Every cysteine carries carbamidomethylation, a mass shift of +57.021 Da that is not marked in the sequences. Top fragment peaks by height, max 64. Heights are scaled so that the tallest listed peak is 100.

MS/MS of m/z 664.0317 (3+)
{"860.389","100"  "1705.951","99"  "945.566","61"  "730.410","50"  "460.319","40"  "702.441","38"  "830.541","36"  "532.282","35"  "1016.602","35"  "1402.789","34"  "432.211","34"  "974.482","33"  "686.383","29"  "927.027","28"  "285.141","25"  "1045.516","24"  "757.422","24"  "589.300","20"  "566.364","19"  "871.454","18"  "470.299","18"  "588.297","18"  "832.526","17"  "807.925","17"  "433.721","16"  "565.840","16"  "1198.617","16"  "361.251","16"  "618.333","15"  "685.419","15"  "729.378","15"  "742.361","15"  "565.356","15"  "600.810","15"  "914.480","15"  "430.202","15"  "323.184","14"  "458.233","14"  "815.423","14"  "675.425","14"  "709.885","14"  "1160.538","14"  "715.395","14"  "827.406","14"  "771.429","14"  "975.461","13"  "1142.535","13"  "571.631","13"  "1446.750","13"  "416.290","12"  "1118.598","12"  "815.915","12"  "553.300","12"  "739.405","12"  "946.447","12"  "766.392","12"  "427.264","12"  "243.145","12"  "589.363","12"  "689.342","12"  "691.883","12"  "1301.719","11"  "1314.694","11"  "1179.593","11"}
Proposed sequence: HFFVGTGDLADKLEVTIK
Match probability: 99%
Mods: none
Molecular formula: C92H144N22O27
Calculated monoisotopic mass: 1989.0571 Da
Precursor mass error: +8.1 ppm
Explained intensity: 51%
Cleavages seen: 14 of 17
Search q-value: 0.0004
Measured neutral mass: 1989.073 Da
Residues whose order the peaks leave open: G7-D8, T16-K18
Marked peaks:
y16: 1705.951
y8: 945.566
y14(2+): 730.410
y4: 460.319
y6: 702.441
y7: 830.541
y9: 1016.602
y13: 1402.789
b3: 432.211
b9: 974.482
y17(2+): 927.027
b2: 285.141
b10: 1045.516
int(KLEV): 470.299
b5: 588.297
y3: 361.251
y6-NH3: 685.419
y10(2+): 565.356
b15(2+): 815.423
b11: 1160.538
y15-NH3(2+): 771.429
b11-H2O: 1142.535
y5: 589.363
b6: 689.342
y12: 1301.719

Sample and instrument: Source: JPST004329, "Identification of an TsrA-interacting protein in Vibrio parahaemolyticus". Protease: trypsin.